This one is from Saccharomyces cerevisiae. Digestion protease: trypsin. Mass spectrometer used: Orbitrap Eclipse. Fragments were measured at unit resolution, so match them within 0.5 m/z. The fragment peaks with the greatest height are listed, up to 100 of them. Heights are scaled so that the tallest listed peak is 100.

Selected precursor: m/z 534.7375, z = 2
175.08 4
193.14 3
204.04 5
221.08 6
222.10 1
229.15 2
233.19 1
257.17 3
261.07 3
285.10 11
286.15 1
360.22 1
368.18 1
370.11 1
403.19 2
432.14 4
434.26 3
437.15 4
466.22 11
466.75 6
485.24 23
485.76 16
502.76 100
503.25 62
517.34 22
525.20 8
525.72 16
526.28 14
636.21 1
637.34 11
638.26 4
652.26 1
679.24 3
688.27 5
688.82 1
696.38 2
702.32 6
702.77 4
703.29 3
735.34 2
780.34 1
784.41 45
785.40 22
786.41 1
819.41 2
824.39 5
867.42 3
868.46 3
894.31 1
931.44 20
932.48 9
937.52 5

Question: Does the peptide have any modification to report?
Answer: Yes. Present: oxidation on M2.

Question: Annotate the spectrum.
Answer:
m/z 175.08: y1
m/z 403.19: y3
m/z 637.34: y5
m/z 784.41: y6
m/z 931.44: y7
m/z 466.22: y7^2
m/z 285.10: b2
m/z 432.14: b3
m/z 780.34: b6
m/z 257.17: a2
m/z 525.72: prec-H2O^2
m/z 785.40: y6 iso1
m/z 932.48: y7 iso1

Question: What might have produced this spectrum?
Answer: HM[Oxidation]FSFNNR
Confidence: very high

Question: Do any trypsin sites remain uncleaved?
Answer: It has none.

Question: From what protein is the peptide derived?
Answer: General transcription and DNA repair factor IIH subunit TFB1 (TFB1, P32776), residues 87 to 94.

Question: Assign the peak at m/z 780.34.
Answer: What appears at m/z 780.34 is b6, namely the first 6 residues (HMFSFN), charge 1+.